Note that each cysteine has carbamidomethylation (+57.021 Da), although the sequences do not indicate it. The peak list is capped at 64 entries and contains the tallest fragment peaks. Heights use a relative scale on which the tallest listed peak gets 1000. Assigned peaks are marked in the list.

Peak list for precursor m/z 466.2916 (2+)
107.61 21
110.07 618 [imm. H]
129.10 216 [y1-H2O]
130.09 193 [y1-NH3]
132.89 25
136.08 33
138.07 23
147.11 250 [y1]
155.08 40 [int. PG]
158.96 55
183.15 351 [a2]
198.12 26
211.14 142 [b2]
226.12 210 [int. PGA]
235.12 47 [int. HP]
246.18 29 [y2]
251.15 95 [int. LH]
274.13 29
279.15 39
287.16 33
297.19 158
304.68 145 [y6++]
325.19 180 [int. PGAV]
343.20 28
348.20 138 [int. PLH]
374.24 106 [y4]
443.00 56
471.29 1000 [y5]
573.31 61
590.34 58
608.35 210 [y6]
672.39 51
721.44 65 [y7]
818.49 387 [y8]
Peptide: IPLHPGAVK, 0.99
Calculated monoisotopic mass: 930.5651 Da
Error: +3.8 ppm
Cleavages seen: 7 of 8
From protein: TAXI family TRAP transporter solute receptor (HMPREF9195_02351, A0AA87TDX4)
Neutral mass: 930.569 Da
Order taken from the database: G6-A7

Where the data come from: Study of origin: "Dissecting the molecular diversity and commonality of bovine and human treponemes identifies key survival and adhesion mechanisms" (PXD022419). Recorded for this sample: material: cell pellet. Digestion protease: trypsin. Instrument | Q Exactive.